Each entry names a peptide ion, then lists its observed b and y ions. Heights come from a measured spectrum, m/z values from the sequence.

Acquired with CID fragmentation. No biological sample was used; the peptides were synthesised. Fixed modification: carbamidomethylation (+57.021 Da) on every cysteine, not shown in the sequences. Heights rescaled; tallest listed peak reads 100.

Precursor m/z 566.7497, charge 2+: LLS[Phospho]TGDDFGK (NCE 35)
204.134 9 y2
227.175 42 b2
291.132 2 y5^2
351.203 38 y3
370.167 4 y7^2
394.174 21 b3
453.666 15 y8^2
466.230 18 y4
495.221 4 b4
510.208 35 y9^2
552.243 9 b5
581.257 5 y5
638.278 32 y6
667.270 7 b6
739.326 24 y7
782.297 13 b7
906.324 100 y8
929.365 2 b8
986.387 7 b9
1019.408 8 y9

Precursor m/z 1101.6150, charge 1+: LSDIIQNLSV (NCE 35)
429.234 5 b4
542.318 13 b5
560.304 15 y5
670.377 14 b6
673.388 6 y6
784.420 37 b7
786.472 3 y7
897.504 100 b8
901.499 2 y8
984.536 66 b9
988.531 3 y9

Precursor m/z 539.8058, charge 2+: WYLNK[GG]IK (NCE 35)
260.197 12 y2
350.150 27 b2
446.766 2 y6^2
463.234 8 b3
466.753 1 b6^2
502.335 8 y3
577.277 2 b4
616.378 30 y4
729.462 100 y5
819.415 5 b5
892.525 14 y6
932.499 11 b6